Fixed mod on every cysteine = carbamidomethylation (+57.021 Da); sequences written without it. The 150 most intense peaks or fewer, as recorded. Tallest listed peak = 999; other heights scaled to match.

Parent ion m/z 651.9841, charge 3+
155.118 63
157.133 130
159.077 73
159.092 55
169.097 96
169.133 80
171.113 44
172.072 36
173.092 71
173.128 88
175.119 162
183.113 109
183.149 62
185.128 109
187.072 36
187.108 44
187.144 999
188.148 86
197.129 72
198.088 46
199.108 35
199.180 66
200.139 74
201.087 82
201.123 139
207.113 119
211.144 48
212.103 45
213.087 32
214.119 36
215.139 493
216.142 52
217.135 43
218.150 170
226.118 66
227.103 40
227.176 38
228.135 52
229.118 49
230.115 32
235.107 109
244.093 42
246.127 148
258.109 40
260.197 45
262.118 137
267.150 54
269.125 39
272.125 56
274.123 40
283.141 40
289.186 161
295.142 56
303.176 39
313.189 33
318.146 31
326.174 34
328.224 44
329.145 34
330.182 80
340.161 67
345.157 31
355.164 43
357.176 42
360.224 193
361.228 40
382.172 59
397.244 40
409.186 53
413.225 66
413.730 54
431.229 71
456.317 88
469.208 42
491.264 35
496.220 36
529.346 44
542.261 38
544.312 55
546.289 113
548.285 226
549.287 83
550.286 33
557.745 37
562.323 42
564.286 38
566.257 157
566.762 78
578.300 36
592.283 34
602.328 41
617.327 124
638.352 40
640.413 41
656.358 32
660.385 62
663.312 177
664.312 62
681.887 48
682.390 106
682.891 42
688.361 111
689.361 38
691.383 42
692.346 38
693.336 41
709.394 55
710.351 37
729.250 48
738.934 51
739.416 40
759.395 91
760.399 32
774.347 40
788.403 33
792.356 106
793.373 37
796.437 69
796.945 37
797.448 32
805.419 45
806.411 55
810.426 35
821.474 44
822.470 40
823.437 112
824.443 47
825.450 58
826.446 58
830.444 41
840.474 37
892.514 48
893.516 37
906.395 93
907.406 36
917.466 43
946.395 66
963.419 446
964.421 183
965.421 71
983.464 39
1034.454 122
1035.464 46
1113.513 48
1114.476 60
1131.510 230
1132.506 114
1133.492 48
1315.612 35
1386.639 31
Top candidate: TLISFFNPAGNEDGMAAAK
ID confidence: 0.99
Modified residues: none
Molecular formula: C86H132N22O28S
Calculated mass: 1952.9302 Da
Error: +0.1 ppm
Explained intensity: 58%
Protein: NAD(P) transhydrogenase subunit alpha (pntA, Q5LPM8)
Position in protein: 90-108
Organism: Ruegeria pomeroyi
Neutral mass: 1952.930 Da
Residues whose order the peaks leave open: T1-L2, S4-F5, A18-K19
Ion assignments: 218.150 (y2), 289.186 (y3), 360.224 (y4), 491.264 (y5), 548.285 (y6), 663.312 (y7), 792.356 (y8), 906.395 (y9), 963.419 (y10), 1034.454 (y11), 1131.510 (y12), 566.257 (y12++), 215.139 (b2), 328.224 (b3), 562.323 (b5), 709.394 (b6), 823.437 (b7), 200.139 (y2-H2O), 201.123 (y2-NH3), 774.347 (y8-H2O), 946.395 (y10-NH3), 1114.476 (y12-NH3), 557.745 (y12-NH3++), 197.129 (b2-H2O), 397.244 (b4-H2O), 544.312 (b5-H2O), 691.383 (b6-H2O), 805.419 (b7-H2O), 806.411 (b7-NH3), 187.144 (a2), 169.097 (int. PA), 172.072 (int. GN), 199.180 (int. LI-CO), 207.113 (int. SF-CO), 212.103 (int. NP), 214.119 (int. AAA), 226.118 (int. PAG), 227.176 (int. LI), 235.107 (int. SF), 244.093 (int. NE), 262.118 (int. FN), 267.150 (int. FF-CO), 274.123 (int. MAA), 283.141 (int. NPA), 295.142 (int. FF), 340.161 (int. NPAG), 345.157 (int. MAAA), 409.186 (int. FFN), 496.220 (int. SFFN), 188.148 (a2 13C), 216.142 (b2 13C), 361.228 (y4 13C), 549.287 (y6 13C), 550.286 (y6 13C2), 566.762 (y12++ 13C), 664.312 (y7 13C), 824.443 (b7 13C), 907.406 (y9 13C), 964.421 (y10 13C), 965.421 (y10 13C2), 1035.464 (y11 13C), 1132.506 (y12 13C)

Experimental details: Species in the dataset: Alteromonas macleodii and Ruegeria pomeroyi DSS-3. The proteins were cleaved with trypsin. The measurements were made on Orbitrap Fusion.